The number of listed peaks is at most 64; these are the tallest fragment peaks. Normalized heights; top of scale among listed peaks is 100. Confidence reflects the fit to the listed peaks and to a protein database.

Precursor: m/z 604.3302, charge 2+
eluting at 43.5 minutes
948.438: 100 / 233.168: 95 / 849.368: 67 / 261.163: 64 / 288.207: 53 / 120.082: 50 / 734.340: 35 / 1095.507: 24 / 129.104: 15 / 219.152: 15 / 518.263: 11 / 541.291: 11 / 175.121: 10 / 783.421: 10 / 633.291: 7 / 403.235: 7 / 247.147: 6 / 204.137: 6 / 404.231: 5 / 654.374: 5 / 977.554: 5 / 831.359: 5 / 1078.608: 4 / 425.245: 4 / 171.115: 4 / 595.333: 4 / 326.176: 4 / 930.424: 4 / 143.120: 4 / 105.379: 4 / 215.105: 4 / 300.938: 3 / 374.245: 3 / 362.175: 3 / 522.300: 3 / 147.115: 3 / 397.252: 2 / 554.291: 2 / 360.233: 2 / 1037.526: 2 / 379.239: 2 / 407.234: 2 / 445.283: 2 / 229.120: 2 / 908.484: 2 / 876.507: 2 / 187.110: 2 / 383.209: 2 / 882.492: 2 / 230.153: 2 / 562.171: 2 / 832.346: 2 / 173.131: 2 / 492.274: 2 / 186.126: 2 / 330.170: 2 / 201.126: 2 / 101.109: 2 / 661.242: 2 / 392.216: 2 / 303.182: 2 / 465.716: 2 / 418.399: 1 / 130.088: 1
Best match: (pyro)-QLTVEIHTQR (probable, 90%)
Modified residues: cyclisation to pyroglutamate on the N-terminus | Precursor mass error: +8.4 ppm | Intensity explained: 10% | Bond coverage: 8 of 9 | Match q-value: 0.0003 | Organism: Leuconostoc gelidum | Observed mass: 1206.646 Da
Annotated peaks:
948.438: 100 (none) / 233.168: 95 (none) / 849.368: 67 (none) / 261.163: 64 (none) / 288.207: 53 (none) / 120.082: 50 (none) / 734.340: 35 (none) / 1095.507: 24 (none) / 129.104: 15 (none) / 219.152: 15 (none) / 518.263: 11 (none) / 541.291: 11 (y4) / 175.121: 10 (y1) / 783.421: 10 (y6) / 633.291: 7 (none) / 403.235: 7 (none) / 247.147: 6 (none) / 204.137: 6 (none) / 404.231: 5 (y3) / 654.374: 5 (y5) / 977.554: 5 (none) / 831.359: 5 (none) / 1078.608: 4 (y9-H2O) / 425.245: 4 (b4) / 171.115: 4 (none) / 595.333: 4 (precursor-H2O^2) / 326.176: 4 (b3) / 930.424: 4 (none) / 143.120: 4 (none) / 105.379: 4 (none) / 215.105: 4 (none) / 300.938: 3 (none) / 374.245: 3 (none) / 362.175: 3 (none) / 522.300: 3 (none) / 147.115: 3 (none) / 397.252: 2 (a4) / 554.291: 2 (b5) / 360.233: 2 (none) / 1037.526: 2 (none) / 379.239: 2 (none) / 407.234: 2 (b4-H2O) / 445.283: 2 (none) / 229.120: 2 (none) / 908.484: 2 (none) / 876.507: 2 (none) / 187.110: 2 (none) / 383.209: 2 (y6-H2O^2) / 882.492: 2 (y7) / 230.153: 2 (none) / 562.171: 2 (none) / 832.346: 2 (none) / 173.131: 2 (none) / 492.274: 2 (y8^2) / 186.126: 2 (none) / 330.170: 2 (none) / 201.126: 2 (none) / 101.109: 2 (none) / 661.242: 2 (none) / 392.216: 2 (y6^2) / 303.182: 2 (y2) / 465.716: 2 (none) / 418.399: 1 (none) / 130.088: 1 (none)
Likely interfering peptide: IFVDTDDDIR, 2+, precursor 604.80. Ions: b2 at 261.163, y2 at 288.207, b3 at 360.233, y3 at 403.235, y4 at 518.263, y5 at 633.291, y6 at 734.340, y7 at 849.368, y8 at 948.438, y9 at 1095.507

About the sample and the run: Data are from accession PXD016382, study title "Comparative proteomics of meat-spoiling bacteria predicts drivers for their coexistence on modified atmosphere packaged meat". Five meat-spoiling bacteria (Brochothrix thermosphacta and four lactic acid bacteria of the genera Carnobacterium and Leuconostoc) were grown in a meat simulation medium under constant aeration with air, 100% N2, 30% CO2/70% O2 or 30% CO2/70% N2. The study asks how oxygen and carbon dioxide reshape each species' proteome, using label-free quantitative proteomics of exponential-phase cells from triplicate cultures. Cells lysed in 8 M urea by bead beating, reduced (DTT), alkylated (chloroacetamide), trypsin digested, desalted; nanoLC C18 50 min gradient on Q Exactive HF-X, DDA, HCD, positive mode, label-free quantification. Conditions of this sample: material: bacterial cells; medium: meat simulation medium; time: exponential growth phase. Peptides were generated by digestion with trypsin. Acquisition details: instrument Q Exactive HF-X, fragmentation HCD.